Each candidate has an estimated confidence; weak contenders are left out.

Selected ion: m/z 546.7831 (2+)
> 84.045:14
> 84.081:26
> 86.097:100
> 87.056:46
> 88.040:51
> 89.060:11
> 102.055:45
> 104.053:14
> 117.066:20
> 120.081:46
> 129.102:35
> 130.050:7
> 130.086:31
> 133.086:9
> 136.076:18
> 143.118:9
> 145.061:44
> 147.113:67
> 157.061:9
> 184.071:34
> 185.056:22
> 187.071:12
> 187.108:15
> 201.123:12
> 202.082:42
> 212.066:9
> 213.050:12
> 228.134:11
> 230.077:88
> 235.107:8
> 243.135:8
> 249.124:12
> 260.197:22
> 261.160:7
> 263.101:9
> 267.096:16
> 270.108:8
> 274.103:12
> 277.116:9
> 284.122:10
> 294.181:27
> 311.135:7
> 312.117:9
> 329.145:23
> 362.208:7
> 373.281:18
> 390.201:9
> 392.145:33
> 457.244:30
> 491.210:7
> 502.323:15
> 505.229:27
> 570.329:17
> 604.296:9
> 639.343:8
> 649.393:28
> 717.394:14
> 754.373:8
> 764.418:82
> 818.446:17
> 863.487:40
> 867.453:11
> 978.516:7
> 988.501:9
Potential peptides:
* NDVDFELIK: 99%
PTMs: none
Protein: T-complex protein 1 subunit epsilon (GL50803_0011992, E2RTV1)
Neutral mass: 1091.552 Da
Order not shown by the fragments: none
Fragment ions:
* 86.097 = imm L/I
* 230.077 = b2
* 764.418 = y6
* 147.113 = y1
* 88.040 = imm D
* 87.056 = a1
* 120.081 = imm F
* 102.055 = imm E
* 202.082 = a2
* 863.487 = y7
* 129.102 = y1-H2O
* 392.145 = internal DFE
* 130.086 = y1-NH3
* 649.393 = y5
* 505.229 = internal DFEL
* 84.081 = imm K-NH3
* 329.145 = b3
* 260.197 = y2
* 373.281 = y3
* 502.323 = y4
* 84.045 = imm E-H2O
* 249.124 = internal FE-CO
* 213.050 = b2-NH3
* 277.116 = internal FE
* 390.201 = internal FEL
* 263.101 = internal DF
* 212.066 = b2-H2O
* 312.117 = b3-NH3
* 235.107 = internal DF-CO
* 243.135 = internal EL
* 978.516 = y8
* 491.210 = internal VDFE
* 311.135 = b3-H2O

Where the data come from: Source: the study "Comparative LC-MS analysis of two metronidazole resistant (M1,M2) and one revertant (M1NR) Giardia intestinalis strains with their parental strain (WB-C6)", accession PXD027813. Source organism: Giardia lamblia ATCC 50803. Trophozoites grown to 80% confluence in TYI-S-33, PBS-washed pellets lysed in octyl glucopyranoside/6 M urea, reduced, alkylated, on-filter trypsin digest; label-free 150 min C18 reversed-phase gradient on Q Exactive Plus Orbitrap. Conditions of this sample: material: trophozoite cells; medium: TYI-S-33; strain: WB-C6; genotype: parental, metronidazole sensitive. Digestion: trypsin. The mass spectrometer used was Q Exactive Plus, with HCD as the fragmentation method.